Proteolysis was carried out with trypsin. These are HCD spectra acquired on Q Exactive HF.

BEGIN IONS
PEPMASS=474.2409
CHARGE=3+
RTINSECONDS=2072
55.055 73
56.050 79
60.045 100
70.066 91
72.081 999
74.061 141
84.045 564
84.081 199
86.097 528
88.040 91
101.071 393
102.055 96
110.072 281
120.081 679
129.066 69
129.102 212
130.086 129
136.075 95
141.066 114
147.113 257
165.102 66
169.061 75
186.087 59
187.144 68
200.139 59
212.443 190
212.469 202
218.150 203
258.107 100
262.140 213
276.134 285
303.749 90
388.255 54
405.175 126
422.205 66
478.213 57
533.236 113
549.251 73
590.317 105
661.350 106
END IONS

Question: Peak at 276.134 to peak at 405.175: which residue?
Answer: The gap is 129.041, which matches glutamate (E), residue mass 129.043.

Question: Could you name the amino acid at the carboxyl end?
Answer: K = lysine.

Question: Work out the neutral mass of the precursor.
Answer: With 1.00728 as the proton mass, (m/z − 1.00728) × 3 = 1419.701 Da.

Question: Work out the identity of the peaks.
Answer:
147.11 y1
74.06 y1++
218.15 y2
388.26 y4
590.32 y6
661.35 y7
276.13 b2
405.18 b3
533.24 b4
129.10 y1-H2O
130.09 y1-NH3
200.14 y2-H2O
258.11 int(QE)
60.05 imm(S)
72.08 imm(V)
84.05 imm(E-H2O)
84.08 imm(K-NH3)
86.10 imm(L/I)
88.04 imm(D)
101.07 imm(Q)
102.06 imm(E)
120.08 imm(F)

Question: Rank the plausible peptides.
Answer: FQEQVQADSGLAK - almost certain, 99%

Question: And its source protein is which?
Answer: GTPase Obg (obg, A0ABM9MZ97), residues 297 to 309; number of other genes with the same peptide: 1.

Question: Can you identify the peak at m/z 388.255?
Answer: m/z 388.255 is y4: the last 4 residues (GLAK), charge 1+.